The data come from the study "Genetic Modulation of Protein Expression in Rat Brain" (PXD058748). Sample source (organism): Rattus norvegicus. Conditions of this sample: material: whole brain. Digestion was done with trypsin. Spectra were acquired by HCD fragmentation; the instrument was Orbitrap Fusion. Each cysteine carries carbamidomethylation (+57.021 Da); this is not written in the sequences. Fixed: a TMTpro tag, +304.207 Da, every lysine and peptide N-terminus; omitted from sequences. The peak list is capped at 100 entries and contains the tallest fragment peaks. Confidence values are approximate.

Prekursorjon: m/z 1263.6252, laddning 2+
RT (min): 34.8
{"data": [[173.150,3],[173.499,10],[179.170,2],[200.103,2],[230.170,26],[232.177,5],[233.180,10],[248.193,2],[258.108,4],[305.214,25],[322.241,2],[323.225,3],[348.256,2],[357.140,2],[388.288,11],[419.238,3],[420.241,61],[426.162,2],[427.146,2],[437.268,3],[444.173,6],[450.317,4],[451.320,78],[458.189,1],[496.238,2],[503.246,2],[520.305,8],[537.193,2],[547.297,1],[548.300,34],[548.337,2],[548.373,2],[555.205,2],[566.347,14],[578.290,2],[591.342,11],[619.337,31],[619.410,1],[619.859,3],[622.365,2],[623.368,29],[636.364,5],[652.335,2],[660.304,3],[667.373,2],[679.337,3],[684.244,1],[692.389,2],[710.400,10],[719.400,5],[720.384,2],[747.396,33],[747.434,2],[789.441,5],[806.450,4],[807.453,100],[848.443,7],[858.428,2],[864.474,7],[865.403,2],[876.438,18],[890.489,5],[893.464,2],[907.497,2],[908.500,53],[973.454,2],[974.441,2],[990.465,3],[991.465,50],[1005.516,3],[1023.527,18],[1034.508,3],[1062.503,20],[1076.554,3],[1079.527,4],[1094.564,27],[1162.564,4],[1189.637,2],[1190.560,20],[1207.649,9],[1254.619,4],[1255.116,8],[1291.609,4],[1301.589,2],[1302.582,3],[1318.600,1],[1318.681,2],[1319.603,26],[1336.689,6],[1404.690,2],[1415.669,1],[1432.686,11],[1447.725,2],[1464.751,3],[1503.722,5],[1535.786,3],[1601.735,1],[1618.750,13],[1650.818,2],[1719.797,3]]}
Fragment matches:
y1+ 451.320
y2+ 566.347
y3+ 623.368
y4+ 710.400
y5+ 807.453
y6+ 908.500
y7+ 1023.527
y8+ 1094.564
y9+ 1207.649
y10+ 1336.689
y11+ 1464.751
y12+ 1535.786
y13+ 1650.818
b1+ 420.241
b2+ 548.300
b3+ 619.337
b4+ 747.396
b5+ 876.438
b6+ 991.465
b7+ 1062.503
b8+ 1190.560
b9+ 1319.603
b10+ 1432.686
b11+ 1503.722
b12+ 1618.750
b13+ 1719.797
y2-H2O+ 548.337
y4-H2O+ 692.389
y5-H2O+ 789.441
y6-H2O+ 890.489
y7-H2O+ 1005.516
y8-H2O+ 1076.554
y9-H2O+ 1189.637
y10-H2O+ 1318.681
y11-NH3+ 1447.725
b5-H2O+ 858.428
b6-H2O+ 973.454
b6-NH3+ 974.441
b9-H2O+ 1301.589
b9-NH3+ 1302.582
b10-NH3+ 1415.669
b12-NH3+ 1601.735
a2+ 520.305
a3+ 591.342
a4+ 719.400
a5+ 848.443
a7+ 1034.508
a8+ 1162.564
a9+ 1291.609
a10+ 1404.690
precursor-H2O++ 1254.619
precursor-NH3++ 1255.116
internal QA 200.103
internal QE 258.108
internal PSGD 357.140
internal AQED 444.173
intact tag 305.214
First choice: DQAQEDAQEIADTPSGDK (99%)
Modified residues: only the fixed ones
Elemental formula: C92[13C]14H170N24[15N]4O42
Monoisotopic mass: 2525.2379 Da
Backbone bonds with an ion: 17 of 17
Taxon: Rattus norvegicus
Order not shown by the fragments: none